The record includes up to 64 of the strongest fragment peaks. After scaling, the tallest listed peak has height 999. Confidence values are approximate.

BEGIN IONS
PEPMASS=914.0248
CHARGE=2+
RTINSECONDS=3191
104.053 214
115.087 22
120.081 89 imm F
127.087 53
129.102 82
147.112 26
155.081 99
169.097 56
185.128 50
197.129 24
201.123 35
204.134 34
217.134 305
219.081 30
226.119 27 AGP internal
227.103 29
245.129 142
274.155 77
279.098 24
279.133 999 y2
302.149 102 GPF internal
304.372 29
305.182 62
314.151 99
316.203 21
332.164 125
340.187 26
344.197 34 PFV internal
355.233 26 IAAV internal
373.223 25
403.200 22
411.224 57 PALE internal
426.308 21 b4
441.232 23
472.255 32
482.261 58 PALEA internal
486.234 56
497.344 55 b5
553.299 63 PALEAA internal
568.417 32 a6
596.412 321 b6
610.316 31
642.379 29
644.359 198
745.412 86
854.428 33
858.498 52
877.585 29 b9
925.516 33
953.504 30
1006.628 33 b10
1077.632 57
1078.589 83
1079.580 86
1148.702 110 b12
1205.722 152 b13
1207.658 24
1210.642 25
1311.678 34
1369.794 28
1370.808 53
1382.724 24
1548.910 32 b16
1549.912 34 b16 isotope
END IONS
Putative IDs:
- KLIAAVPALEAAGPFVPY - fairly confident
Modified residues: none
Monoisotopic mass: 1826.0342 Da
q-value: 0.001
Measured neutral mass: 1826.035 Da
Cleavage: one end was not made by the enzyme
Order taken from the database: K1-A4, P7-L9, P14-V16, P17-Y18

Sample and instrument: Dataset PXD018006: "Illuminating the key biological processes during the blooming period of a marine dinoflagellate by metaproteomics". Source species: Prorocentrum donghaiense. Sample details: material: cells (field phytoplankton); setting: coastal sea, dinoflagellate bloom area; extract: tryptic peptides, high-pH reversed-phase fraction. Cleavage enzyme: trypsin. The instrument in this experiment was Q Exactive HF; ions were fragmented by HCD.